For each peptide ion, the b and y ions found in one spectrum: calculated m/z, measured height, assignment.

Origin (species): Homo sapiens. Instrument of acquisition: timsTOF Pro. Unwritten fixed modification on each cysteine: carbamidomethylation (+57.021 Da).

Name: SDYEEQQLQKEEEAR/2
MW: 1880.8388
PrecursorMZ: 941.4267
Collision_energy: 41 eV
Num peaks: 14
246.156 27 y2+
366.130 31 b3+
375.199 61 y3+
495.172 69 b4+
504.241 100 y4+
624.215 53 b5+
633.284 45 y5+
761.379 54 y6+
880.332 67 b7+
889.437 53 y7+
993.416 36 b8+
1002.521 18 y8+
1121.475 37 b9+
1130.580 33 y9+

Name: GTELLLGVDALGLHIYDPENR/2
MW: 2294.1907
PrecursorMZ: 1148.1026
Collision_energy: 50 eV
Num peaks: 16
289.162 21 y2+
401.203 42 b4+
514.287 59 b5+
515.257 100 y4+
627.371 45 b6+
630.284 20 y5+
684.393 17 b7+
783.461 11 b8+
793.348 17 y6+
906.432 14 y7+
1043.490 11 y8+
1082.609 5 b11+
1213.596 14 y10+
1397.717 10 y12+
1512.744 5 y13+
1611.812 13 y14+

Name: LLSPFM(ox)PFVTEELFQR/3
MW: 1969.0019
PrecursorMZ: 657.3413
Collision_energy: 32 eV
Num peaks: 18
227.175 54 b2+
303.178 56 y2+
314.207 74 b3+
450.246 62 y3+
558.329 34 b5+
563.330 50 y4+
692.373 100 y5+
705.364 25 b6+
821.415 31 y6+
828.908 36 y13++
922.463 69 y7+
949.485 38 b8+
1021.531 73 y8+
1048.554 26 b9+
1149.601 10 b10+
1168.600 49 y9+
1265.652 33 y10+
1278.644 44 b11+

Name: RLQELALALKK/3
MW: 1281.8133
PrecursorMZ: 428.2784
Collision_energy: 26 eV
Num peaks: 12
270.192 16 b2+
275.208 37 y2+
388.292 5 y3+
398.251 16 b3+
459.329 34 y4+
527.294 100 b4+
572.413 22 y5+
640.378 43 b5+
643.450 25 y6+
711.415 12 b6+
756.534 11 y7+
895.536 10 b8+

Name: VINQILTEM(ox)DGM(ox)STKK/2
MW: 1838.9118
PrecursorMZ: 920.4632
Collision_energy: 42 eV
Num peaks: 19
275.208 63 y2+
327.203 37 b3+
376.255 34 y3+
455.261 100 b4+
463.287 40 y4+
568.345 67 b5+
610.323 38 y5+
667.344 34 y6+
681.429 64 b6+
782.371 37 y7+
782.477 31 b7+
911.520 33 b8+
929.407 42 y8+
1058.449 37 y9+
1058.555 39 b9+
1159.497 7 y10+
1173.582 25 b10+
1272.581 46 y11+
1513.724 7 y13+